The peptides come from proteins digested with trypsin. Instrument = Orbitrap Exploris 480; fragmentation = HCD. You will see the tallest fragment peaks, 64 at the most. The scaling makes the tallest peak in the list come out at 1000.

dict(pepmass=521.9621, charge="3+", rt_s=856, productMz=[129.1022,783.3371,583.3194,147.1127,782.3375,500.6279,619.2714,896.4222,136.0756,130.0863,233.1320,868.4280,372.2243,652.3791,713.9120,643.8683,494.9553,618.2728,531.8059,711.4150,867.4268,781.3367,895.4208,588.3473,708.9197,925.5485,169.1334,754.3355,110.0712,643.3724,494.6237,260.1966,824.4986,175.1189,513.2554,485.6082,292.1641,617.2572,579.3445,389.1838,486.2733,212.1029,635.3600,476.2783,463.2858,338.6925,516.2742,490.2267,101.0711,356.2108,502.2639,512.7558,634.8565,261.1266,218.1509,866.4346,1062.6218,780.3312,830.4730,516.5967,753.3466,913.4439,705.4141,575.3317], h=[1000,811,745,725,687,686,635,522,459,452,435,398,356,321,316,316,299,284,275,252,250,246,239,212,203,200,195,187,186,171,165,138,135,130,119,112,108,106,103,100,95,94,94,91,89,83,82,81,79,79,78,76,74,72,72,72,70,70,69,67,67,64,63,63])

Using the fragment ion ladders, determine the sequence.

Precursor at m/z 521.9621 and 3+, hence neutral mass 1562.864 Da.

y series, read from the C-terminus, beginning at water plus a proton (19.018):
y1 147.1127: +128.0949 = K
y2 218.1509: +71.0382 = A
y4 372.2243: +154.0734 = a gap that fits G + P (order open)
y5 486.2733: +114.0490 = N
y6 583.3194: +97.0461 = P
y7 711.4150: +128.0956 = K
y8 824.4986: +113.0836 = L/I
y9 925.5485: +101.0499 = T
Subtracting the last y ion from MH+: 638.32 = unidentified residues

Beginning at a proton (1.007), read the b ions from the N-terminus:
b2 261.1266: +260.1193 = a gap that fits L/I + M(+15.99), or P + Y (order open)
b3 389.1838: +128.0572 = Q
b4 502.2639: +113.0801 = L/I

Given the precursor mass, the b ion at 502.2639 and the y ion at 925.5485 break bonds that are 137.07 apart: H

Partial sequence: <gap 260.1193>QLHTLKPN<gap 154.0734>AK. Any L could be I.

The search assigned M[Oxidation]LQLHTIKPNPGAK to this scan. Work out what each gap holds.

- M[Oxidation]L: calculated 260.119, observed 260.1193
- PG: calculated 154.074, observed 154.0734
Whole peptide: calculated 1562.860 Da, measured 1562.864.

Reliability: confident, 99%
Fragment annotation: 101.0711 = imm(Q), 110.0712 = imm(H), 129.1022 = y(1)-H2O, 130.0863 = y(1)-NH3, 147.1127 = y(1), 218.1509 = y(2), 233.1320 = a(2), 261.1266 = b(2), 292.1641 = y(6) 2+, 356.2108 = y(7) 2+, 372.2243 = y(4), 389.1838 = b(3), 486.2733 = y(5), 500.6279 = precursor-CH4SO 3+, 502.2639 = b(4), 531.8059 = y(10) 2+, 575.3317 = b(5)-CH4SO, 579.3445 = y(11)-H2O 2+, 583.3194 = y(6), 588.3473 = y(11) 2+, 643.3724 = y(12)-H2O 2+, 643.8683 = y(12)-NH3 2+, 652.3791 = y(12) 2+, 708.9197 = y(13) 2+, 711.4150 = y(7), 824.4986 = y(8), 925.5485 = y(9)